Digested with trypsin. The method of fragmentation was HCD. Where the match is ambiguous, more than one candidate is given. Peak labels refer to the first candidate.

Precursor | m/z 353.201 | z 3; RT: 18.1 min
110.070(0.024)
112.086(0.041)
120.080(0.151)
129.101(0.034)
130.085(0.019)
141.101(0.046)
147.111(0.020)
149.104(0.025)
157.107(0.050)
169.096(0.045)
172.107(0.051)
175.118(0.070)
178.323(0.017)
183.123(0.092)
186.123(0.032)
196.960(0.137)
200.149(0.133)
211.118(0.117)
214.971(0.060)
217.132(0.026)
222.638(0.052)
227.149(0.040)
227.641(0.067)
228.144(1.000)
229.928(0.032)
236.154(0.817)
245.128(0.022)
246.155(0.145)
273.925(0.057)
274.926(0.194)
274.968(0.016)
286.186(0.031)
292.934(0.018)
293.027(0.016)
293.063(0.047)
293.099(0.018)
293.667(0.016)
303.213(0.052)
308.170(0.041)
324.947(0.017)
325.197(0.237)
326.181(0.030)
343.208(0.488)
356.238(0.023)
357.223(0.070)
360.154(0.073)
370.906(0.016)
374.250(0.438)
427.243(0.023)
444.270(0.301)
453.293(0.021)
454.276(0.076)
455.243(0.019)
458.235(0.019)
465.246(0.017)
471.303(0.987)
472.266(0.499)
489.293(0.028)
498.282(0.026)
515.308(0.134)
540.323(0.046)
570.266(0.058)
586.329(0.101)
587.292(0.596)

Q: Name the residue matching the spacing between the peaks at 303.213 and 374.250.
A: A difference of 71.037 is observed; it matches alanine (A), residue mass 71.037.

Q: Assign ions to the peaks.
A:
112.086	Imm-R-NH3
120.080	Imm-F
129.101	y(1)-H2O
130.085	y(1)-NH3
141.101	internal-AP-CO
147.111	y(1)
169.096	internal-AP
200.149	a(2)
211.118	b(2)-NH3
217.132	internal-PF-CO
227.641	y(4)-NH3^2+
228.144	b(2)
236.154	y(4)^2+
245.128	internal-PF
286.186	y(2)-NH3
293.667	y(5)^2+
303.213	y(2)
308.170	b(3)-NH3
325.197	b(3)
356.238	y(3)-H2O
357.223	y(3)-NH3
360.154	internal-PFD
374.250	y(3)
444.270	a(4)
453.293	y(4)-H2O
454.276	y(4)-NH3
455.243	b(4)-NH3
471.303	y(4)
472.266	b(4)
570.266	b(5)-NH3
586.329	y(5)
587.292	b(5)

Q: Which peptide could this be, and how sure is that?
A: RAPFDPARK
How sure: very strong

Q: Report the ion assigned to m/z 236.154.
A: What appears at m/z 236.154 is y(4)^2+, namely the last 4 residues (PARK), charge 2+.

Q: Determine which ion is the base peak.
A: The signal at m/z 228.144 corresponds to b(2), namely the first 2 residues (RA), charge 1+.

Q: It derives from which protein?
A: RRM domain-containing protein (AAT19DRAFT_12053, A0A2T0AF58, Rhodotorula toruloides), residues 96 to 104 (shared; other genes: 1).